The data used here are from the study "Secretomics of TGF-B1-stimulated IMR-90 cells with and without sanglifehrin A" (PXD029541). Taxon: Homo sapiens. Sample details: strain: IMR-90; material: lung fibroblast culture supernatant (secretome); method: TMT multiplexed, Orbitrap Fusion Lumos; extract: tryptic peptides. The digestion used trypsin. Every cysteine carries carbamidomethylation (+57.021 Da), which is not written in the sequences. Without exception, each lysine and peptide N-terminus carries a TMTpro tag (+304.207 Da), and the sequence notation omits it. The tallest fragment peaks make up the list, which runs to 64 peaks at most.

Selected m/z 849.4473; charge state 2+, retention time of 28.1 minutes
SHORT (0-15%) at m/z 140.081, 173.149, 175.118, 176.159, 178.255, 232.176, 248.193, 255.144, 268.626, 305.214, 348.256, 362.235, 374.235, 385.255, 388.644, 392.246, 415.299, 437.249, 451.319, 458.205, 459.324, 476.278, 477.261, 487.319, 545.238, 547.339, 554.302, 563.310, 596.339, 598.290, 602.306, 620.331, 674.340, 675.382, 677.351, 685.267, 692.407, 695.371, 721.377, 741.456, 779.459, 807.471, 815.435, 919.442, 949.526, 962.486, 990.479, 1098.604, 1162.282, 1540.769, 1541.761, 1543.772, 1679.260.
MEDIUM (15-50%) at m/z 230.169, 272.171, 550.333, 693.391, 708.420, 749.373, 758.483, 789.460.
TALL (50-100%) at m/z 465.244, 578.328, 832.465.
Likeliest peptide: GNSGEP(+15.99)GAP(+15.99)GSK (0.40)
Observed mass: 1696.880 Da
Peak annotations: 451.32 (y1+), 708.42 (y4+), 779.46 (y5+), 949.53 (y7+), 362.24 (b1+), 476.28 (b2+), 563.31 (b3+), 620.33 (b4+), 749.37 (b5+), 919.44 (b7+), 990.48 (b8+), 721.38 (a5+), 962.49 (a8+), 305.21 (intact tag)